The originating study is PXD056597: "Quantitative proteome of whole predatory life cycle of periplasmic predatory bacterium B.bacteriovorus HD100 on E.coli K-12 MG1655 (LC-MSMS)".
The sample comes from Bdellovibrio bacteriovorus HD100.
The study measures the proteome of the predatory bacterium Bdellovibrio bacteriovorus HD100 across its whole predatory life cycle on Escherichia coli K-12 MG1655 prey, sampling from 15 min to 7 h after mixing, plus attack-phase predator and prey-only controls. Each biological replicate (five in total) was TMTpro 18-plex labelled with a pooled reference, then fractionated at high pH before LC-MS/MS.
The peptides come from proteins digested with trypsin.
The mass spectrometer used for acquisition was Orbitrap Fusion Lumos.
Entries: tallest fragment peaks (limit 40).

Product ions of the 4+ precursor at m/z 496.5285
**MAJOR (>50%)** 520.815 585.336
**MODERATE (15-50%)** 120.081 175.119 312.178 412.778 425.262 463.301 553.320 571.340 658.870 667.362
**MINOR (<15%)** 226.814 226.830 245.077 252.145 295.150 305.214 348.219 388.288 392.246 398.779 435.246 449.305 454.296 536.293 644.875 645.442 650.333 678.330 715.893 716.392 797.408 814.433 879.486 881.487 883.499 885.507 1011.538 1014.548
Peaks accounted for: y1 = 175.119; y2 = 312.178; y3 = 425.262; y4 = 553.320; y5 = 667.362; y6 = 814.433; b1 = 392.246; b2++ = 412.778; b3++ = 463.301; b4++ = 520.815; b5++ = 585.336; b6++ = 658.870; b7++ = 715.893; y2-NH3 = 295.150; y4-NH3 = 536.293; y5-NH3 = 650.333; y6-NH3 = 797.408; b3-H2O++ = 454.296; internal-DE = 245.077; F immonium = 120.081; cleaved tag = 305.214; b7++ 13C = 716.392
Peptide: [+304.2071]-SK[+304.2071]TDEFNQLHR
Match probability: 0.99
Precursor mass error: +0.9 ppm
Share of listed intensity explained: 81%
Bonds covered: 10 of 10
Protein: Uncharacterized protein (Bd0641, Q6MQ44)
Protein's organism: Bdellovibrio bacteriovorus
Observed mass: 1982.085 Da